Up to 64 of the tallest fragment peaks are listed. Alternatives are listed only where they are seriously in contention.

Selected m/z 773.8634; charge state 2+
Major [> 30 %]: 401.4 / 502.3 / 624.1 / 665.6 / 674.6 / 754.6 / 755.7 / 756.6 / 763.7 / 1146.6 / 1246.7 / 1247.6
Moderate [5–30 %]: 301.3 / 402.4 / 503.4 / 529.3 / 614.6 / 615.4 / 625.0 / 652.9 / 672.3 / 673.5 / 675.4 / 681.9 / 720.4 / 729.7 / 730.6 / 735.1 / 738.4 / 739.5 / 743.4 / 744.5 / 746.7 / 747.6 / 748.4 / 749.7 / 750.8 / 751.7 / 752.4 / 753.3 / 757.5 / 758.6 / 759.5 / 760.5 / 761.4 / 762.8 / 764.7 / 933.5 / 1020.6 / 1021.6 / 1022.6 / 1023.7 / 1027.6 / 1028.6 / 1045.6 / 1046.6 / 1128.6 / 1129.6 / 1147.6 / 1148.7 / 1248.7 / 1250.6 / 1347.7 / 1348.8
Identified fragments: 401.4 = y3+ +PER | 502.3 = y4+ +T | 615.4 = y5+ +L | 759.5 = y7+ +GS | 933.5 = y8+ +C[Propionamide] | 1020.6 = y9+ +S | 1246.7 = y11+ +PE | 624.1 = y11++ | 1347.7 = y12+ +T | 674.6 = y12++ | 738.4 = y13++ +Q | 301.3 = b3+ +AQT | 1045.6 = b10+ | 1146.6 = b11+ +T | 1027.6 = b10-H2O+ | 1128.6 = b11-H2O+ | 402.4 = y3+ isotope | 503.4 = y4+ isotope | 760.5 = y7+ isotope | 1021.6 = y9+ isotope | 1028.6 = b10-H2O+ isotope | 1046.6 = b10+ isotope | 1147.6 = b11+ isotope | 1247.6 = y11+ isotope | 1348.8 = y12+ isotope
Ranked matches:
- AQTPESC[Propionamide]GSLTPER (prob. 90%)
Modifications: propionamide on C7 | Molecular formula: C62H103N19O25S | Theoretical neutral mass: 1545.7093 Da | Mass error: +1.9 ppm | Explained intensity: 50% | Bond coverage: 9 of 13 | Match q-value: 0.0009 | Observed mass: 1545.712 Da

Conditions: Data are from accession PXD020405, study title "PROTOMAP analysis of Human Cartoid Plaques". Taxon: Homo sapiens. Sample conditions: material: carotid atherosclerotic plaque tissue; clinical group: carotid atherosclerosis; method: SDS-PAGE in-gel tryptic digest, label-free LC-MS/MS; fraction: gel band 5. The peptides result from digestion with trypsin. The peptide ions were fragmented by CID. Low-resolution MS/MS; allow 0.5 m/z on fragment masses.